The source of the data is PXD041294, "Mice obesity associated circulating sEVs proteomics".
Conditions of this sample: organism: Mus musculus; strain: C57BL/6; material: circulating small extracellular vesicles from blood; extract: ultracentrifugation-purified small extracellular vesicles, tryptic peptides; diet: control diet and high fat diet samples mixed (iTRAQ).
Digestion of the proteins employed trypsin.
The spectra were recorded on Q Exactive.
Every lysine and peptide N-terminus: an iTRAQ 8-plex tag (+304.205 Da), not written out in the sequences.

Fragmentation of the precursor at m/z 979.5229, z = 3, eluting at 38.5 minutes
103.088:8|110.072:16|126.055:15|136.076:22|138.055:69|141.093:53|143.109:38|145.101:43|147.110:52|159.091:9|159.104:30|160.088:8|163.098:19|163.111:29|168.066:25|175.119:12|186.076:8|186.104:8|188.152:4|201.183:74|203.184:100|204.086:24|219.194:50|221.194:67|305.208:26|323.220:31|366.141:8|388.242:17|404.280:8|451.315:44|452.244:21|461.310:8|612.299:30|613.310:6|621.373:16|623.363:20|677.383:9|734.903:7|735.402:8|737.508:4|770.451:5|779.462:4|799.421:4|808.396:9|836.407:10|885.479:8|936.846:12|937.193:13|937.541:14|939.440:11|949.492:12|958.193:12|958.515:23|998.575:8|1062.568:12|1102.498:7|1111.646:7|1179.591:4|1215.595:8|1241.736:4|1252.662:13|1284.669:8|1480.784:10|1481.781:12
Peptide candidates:
1) M[Oxidation]GPTELLIEM[Oxidation]EDWKGDK	0.90
Modifications: oxidation on M1 and oxidation on M10
Molecular formula: C108[13C]21H210N29[15N]3O40S2
Precursor error: +1.0 ppm
Bond coverage: 7 of 16
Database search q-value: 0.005
Precursor neutral mass: 2935.547 Da
Explained peaks: imm(W) 159.091, whole tag 305.208, y1 451.315, b1 452.244, y5++ 621.373, y3 623.363, b5 836.407, b6 949.492, b7-CH4SO 998.575, b7 1062.568, y5 1241.736